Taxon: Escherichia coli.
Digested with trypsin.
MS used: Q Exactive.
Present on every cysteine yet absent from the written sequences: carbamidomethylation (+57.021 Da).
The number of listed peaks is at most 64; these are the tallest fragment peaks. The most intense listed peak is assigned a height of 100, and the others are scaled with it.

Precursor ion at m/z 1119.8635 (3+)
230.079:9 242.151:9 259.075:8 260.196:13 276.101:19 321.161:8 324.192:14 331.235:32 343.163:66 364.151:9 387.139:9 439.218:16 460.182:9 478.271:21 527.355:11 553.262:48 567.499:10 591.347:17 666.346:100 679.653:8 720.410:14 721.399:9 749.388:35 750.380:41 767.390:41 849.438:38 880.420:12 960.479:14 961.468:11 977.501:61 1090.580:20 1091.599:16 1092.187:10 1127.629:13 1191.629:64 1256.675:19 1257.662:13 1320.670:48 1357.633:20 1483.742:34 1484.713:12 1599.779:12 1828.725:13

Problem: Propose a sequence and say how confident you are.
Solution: [Gln->pyro-Glu]-QVLDNLTMEKSDLEM[Oxidation]QYETLQEELM[Oxidation]ALK - 99%

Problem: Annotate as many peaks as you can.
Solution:
260.196 → y2
331.235 → y3
478.271 → y4
591.347 → y5
849.438 → y7
977.501 → y8
1090.580 → y9
1191.629 → y10
1320.670 → y11
1483.742 → y12
324.192 → b3
439.218 → b4
553.262 → b5
666.346 → b6
767.390 → b7
1357.633 → b12
1599.779 → b14
527.355 → y5-CH4SO
960.479 → y8-NH3
1127.629 → y10-CH4SO
1256.675 → y11-CH4SO
749.388 → b7-H2O
880.420 → b8-H2O
230.079 → internal DN
242.151 → internal LQ
276.101 → internal M[Oxidation]Q
343.163 → internal LDN